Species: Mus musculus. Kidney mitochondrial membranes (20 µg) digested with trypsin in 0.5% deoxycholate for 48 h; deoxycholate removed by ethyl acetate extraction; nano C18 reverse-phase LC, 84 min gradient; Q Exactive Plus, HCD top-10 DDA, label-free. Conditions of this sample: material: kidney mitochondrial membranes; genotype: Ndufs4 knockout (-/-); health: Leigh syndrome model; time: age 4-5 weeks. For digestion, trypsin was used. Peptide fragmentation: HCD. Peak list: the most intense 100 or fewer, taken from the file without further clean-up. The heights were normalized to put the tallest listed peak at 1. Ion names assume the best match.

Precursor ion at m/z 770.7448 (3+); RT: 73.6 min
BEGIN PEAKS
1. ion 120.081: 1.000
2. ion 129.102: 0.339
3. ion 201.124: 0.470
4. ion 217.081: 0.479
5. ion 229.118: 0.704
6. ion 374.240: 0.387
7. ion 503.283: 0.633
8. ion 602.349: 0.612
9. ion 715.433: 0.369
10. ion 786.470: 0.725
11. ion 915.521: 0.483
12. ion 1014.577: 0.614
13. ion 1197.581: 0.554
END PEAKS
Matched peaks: y3 +NLK (374.240), y4 +E (503.283), y5 +V (602.349), y6 +I (715.433), y7 +A (786.470), y8 +E (915.521), y9 +V (1014.577), b2 +TD (217.081), b12 (1197.581), y1-H2O (129.102), DL-CO internal (201.124), DL internal (229.118)
Best candidate: TDAASVVHSTDLVVEAIVENLK
Est. probability: 90%
Modifications: none
Chemical formula: C100H168N26O36
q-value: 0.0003
Residues whose order the peaks leave open: T1-D2, A3-L12, N20-K22